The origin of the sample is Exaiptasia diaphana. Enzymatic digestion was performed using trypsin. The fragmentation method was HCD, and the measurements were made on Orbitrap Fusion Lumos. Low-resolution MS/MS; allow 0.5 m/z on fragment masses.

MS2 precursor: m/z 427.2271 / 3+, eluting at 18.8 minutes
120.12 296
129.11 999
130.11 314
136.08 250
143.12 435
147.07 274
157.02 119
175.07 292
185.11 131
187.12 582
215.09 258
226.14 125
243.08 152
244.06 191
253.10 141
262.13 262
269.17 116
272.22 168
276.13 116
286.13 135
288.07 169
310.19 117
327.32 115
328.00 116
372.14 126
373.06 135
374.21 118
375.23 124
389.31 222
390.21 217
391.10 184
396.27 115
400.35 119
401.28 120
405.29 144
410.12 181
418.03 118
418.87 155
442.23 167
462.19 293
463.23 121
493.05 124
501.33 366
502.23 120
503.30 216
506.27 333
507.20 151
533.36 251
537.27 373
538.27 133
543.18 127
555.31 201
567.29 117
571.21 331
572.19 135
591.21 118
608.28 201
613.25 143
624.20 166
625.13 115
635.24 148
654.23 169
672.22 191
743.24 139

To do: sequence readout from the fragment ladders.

The precursor ion (m/z 427.2271, charge 3+) has a neutral mass of 1278.659 Da.

y fragments, read from the C-terminus, starting with one water and one proton (19.018):
y1 147.07: +128.05 = K/Q
y2 262.13: +115.06 = D
y3 390.21: +128.08 = K/Q
y4 537.27: +147.06 = F
y5 608.28: +71.01 = A
Step from the last y ion to MH+: 671.39 = an unread stretch

b series, read from the N-terminus, beginning at a proton (1.007):
b? 442.23: +441.22 = an unread stretch
b? 571.21: +128.98 = E
b? 672.22: +101.01 = T
b? 743.24: +71.02 = A

Result: <gap 441.22>ETAF(K/Q)D(K/Q), incomplete where a mass is shown.

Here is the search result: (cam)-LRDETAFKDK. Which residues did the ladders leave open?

441.22 = (cam)-LRD (calculated 441.234)
The peptide's calculated mass is 1278.657 Da.

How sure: 85%
Marked peaks:
  129.11 y1-H2O
  143.12 a1
  537.27 y4
  571.21 b4
  120.12 imm(F)
  147.07 y1
  262.13 y2
  390.21 y3
  555.31 y9^2+
  608.28 y5
  244.06 y2-H2O
  672.22 b5
  442.23 b3
  743.24 b6
  286.13 b4^2+
  572.19 b4 13C
  538.27 y4 13C
  372.14 b6^2+ or y3-H2O
  310.19 b2-NH3
  567.29 b9^2+